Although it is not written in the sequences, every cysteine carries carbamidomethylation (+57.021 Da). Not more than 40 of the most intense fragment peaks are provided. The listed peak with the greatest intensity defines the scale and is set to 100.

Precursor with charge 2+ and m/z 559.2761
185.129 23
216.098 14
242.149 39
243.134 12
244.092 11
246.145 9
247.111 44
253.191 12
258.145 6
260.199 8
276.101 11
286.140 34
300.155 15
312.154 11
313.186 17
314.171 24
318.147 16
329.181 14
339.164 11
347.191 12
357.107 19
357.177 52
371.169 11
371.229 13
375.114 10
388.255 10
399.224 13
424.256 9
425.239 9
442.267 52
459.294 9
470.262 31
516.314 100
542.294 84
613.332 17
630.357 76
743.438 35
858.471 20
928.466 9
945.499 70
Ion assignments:
260.20: y2+ +IK
388.26: y3+ +Q
459.29: y4+ +A
516.31: y5+ +G
630.36: y6+ +N
743.44: y7+ +L
858.47: y8+ +D
945.50: y9+ +S
375.11: b3+ +(+43.01)-ESD
371.23: y3-NH3+
442.27: y4-NH3+
613.33: y6-NH3+
928.47: y9-NH3+
357.11: b3-H2O+
242.15: QI internal
313.19: AQI internal
371.17: NGAQ internal
Sequence: (+43.01)-ESDLNGAQIK
Conf.: 0.99
PTMs: carbamylation on the N-terminus
Formula: C45H76N14O19
Precursor error: -3.1 ppm
Matched intensity: 52%
Observed mass: 1116.538 Da

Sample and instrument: The sample comes from Homo sapiens. The sample: run type: fraction series; material: cell lysate tryptic digest; method: 2D SCX-RP UHPLC-MS/MS, long gradients; fraction: SCX flow-through. The protease used was trypsin. Note that fragmentation was by HCD.